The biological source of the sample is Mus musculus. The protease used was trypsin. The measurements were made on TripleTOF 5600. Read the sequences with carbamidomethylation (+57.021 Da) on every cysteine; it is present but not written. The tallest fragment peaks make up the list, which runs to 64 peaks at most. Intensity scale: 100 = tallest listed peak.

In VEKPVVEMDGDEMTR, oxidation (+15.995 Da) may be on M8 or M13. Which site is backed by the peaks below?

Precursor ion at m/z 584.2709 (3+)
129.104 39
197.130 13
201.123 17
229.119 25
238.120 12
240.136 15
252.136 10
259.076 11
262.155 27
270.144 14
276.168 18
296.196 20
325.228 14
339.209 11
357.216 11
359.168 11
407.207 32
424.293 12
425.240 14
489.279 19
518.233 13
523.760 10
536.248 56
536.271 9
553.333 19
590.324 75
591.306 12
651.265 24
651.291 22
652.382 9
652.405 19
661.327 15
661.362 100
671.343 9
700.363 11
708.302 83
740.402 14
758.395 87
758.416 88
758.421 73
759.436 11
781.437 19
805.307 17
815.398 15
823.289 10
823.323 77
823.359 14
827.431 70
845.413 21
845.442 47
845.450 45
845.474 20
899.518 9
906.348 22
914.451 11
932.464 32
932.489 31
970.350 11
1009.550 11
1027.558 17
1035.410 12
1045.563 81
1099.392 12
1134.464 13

M8 accounts for y4 at 536.248, y6 at 708.302 and y7 at 823.323, which M13 cannot do. Site = M8; peptide = VEKPVVEM(ox)DGDEMTR.

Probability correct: 0.99
Ions assigned: 276.168 y2, 407.207 y3, 536.248 y4, 651.265 y5, 708.302 y6, 823.323 y7, 970.350 y8, 1099.392 y9, 229.119 b2, 357.216 b3, 553.333 b5, 652.405 b6, 781.437 b7, 518.233 y4-H2O, 805.307 y7-H2O, 1134.464 y10-CH4SO, 339.209 b3-H2O, 201.123 a2, 296.196 internal-PVV, 424.293 internal-KPVV, 425.240 internal-PVVE